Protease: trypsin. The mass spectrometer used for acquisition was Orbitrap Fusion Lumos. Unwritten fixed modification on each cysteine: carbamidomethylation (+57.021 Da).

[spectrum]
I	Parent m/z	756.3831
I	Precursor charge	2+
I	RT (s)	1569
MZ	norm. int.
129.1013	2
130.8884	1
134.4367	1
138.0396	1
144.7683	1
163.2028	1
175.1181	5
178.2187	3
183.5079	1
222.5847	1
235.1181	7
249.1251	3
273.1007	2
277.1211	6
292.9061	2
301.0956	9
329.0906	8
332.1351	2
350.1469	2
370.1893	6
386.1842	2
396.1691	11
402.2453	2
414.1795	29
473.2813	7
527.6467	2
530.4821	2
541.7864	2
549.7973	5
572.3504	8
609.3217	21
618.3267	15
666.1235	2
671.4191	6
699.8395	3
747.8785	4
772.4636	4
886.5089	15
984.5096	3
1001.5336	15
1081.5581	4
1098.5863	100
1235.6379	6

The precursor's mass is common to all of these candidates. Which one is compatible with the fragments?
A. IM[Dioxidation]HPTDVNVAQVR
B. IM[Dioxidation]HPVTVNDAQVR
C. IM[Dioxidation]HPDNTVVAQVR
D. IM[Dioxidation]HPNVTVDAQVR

Choice C (IM[Dioxidation]HPDNTVVAQVR). Looking at matched b and y ions, we get 12 for A, 11 for B, 15 for C and 11 for D.

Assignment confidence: probable, 90%
Assigned peaks: 1098.59 y10, 414.18 b3, 609.32 y11-H2O++, 618.33 y11++, 886.51 y8, 1001.53 y9, 396.17 b3-H2O, 301.10 M[Dioxidation]H internal, 572.35 y5, 235.12 HP internal, 473.28 y4, 671.42 y6, 277.12 b2, 1235.64 y11, 549.80 y10++, 175.12 y1, 1081.56 y10-NH3, 772.46 y7, 699.84 y12++, 984.51 y9-NH3, 249.13 a2, 273.10 M[Dioxidation]H-CO internal, 386.18 a3, 350.15 HPD internal, 402.25 y3